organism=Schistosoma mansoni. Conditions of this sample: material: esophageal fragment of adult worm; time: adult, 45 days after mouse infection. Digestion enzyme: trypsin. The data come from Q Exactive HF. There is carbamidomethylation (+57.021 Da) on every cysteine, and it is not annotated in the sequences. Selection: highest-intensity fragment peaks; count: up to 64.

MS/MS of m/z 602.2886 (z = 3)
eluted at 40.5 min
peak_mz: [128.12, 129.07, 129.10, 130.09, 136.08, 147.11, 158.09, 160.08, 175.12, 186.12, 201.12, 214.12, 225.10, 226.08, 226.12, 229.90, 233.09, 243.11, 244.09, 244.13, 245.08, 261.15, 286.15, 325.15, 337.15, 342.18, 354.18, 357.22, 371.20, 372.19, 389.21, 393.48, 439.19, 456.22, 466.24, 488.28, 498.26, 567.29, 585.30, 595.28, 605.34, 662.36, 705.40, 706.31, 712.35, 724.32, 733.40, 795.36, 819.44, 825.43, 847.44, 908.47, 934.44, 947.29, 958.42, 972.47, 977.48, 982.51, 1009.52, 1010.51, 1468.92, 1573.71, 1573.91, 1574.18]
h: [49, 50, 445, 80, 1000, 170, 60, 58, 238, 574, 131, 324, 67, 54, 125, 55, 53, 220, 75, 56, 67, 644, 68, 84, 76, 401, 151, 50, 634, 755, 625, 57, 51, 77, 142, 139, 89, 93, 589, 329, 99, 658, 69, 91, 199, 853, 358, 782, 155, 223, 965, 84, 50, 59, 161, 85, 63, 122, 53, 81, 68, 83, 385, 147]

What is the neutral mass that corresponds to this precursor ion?
1803.844 Da [(m/z − 1.00728) × 3].

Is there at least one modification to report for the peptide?
The answer is no.

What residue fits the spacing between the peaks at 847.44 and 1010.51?
A difference of 163.07 is observed; it matches tyrosine (Y), residue mass 163.06.

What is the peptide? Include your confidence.
RTVFTGANYAEEYQR
Probability: 99%

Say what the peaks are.
136.08 -> Imm-Y; 847.44 -> b_8; 724.32 -> y_5; 795.36 -> y_6; 662.36 -> b_6; 733.40 -> b_7; 595.28 -> y_4; 175.12 -> y_1; 243.11 -> int. GAN; 958.42 -> y_7; 819.44 -> a_8; 466.24 -> y_3; 982.51 -> a_9; 605.34 -> b_5; 706.31 -> y_5-H2O; 1010.51 -> b_9; 705.40 -> a_7; 286.15 -> y_2-NH3; 158.09 -> y_1-NH3; 357.22 -> b_3

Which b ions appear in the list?
b3, b5, b6, b7, b8 and b9.

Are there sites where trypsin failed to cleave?
Number missed: 1, directly after R1.

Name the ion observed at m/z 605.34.
Peak at m/z 605.34, assigned b_5: the first 5 residues (RTVFT), charge 1+.